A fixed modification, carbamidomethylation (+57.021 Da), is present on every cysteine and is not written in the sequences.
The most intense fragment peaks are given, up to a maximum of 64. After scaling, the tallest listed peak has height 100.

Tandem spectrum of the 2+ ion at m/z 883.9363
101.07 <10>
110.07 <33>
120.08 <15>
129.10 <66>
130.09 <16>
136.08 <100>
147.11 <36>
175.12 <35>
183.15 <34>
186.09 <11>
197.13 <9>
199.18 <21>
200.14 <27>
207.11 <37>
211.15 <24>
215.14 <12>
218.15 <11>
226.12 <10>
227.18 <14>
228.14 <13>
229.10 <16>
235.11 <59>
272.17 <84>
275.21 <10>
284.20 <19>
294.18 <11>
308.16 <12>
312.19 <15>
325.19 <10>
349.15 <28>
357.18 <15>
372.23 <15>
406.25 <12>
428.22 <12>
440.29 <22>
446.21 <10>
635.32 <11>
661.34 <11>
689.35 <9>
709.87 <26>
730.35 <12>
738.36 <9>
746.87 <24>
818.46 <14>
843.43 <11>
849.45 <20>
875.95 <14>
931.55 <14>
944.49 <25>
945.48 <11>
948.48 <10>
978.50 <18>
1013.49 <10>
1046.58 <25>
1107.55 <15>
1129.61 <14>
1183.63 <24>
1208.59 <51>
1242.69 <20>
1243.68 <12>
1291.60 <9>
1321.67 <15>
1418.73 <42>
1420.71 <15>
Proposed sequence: YANPLTEETLNDMKK (confident)
Modifications: none | Chemical formula: C76H123N19O27S | Protein: Ferrochelatase (HEM15, Q59U72) | Organism: Candida albicans
Labelled peaks:
mz,ion
147.11,y1 +K
275.21,y2 +K
406.25,y3 +M
635.32,y5 +ND
849.45,y7 +TL
978.50,y8 +E
1107.55,y9 +E
1208.59,y10 +T
1321.67,y11 +L
661.34,y11++
1418.73,y12 +P
709.87,y12++
235.11,b2 +YA
349.15,b3 +N
446.21,b4 +P
129.10,y1-H2O
130.09,y1-NH3
207.11,a2
294.18,PLT-H2O internal
312.19,PLT internal
325.19,NPL internal
136.08,imm(Y)

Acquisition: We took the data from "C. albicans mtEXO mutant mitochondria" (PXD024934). The biological source of the sample is Candida albicans. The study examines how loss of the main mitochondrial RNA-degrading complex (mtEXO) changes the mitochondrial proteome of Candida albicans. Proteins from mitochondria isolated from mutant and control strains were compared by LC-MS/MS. Recorded for this sample: material: isolated mitochondria; extract: FASP trypsin digest. The proteins were cleaved with trypsin. Instrument: LTQ Orbitrap Elite (fragmentation by HCD).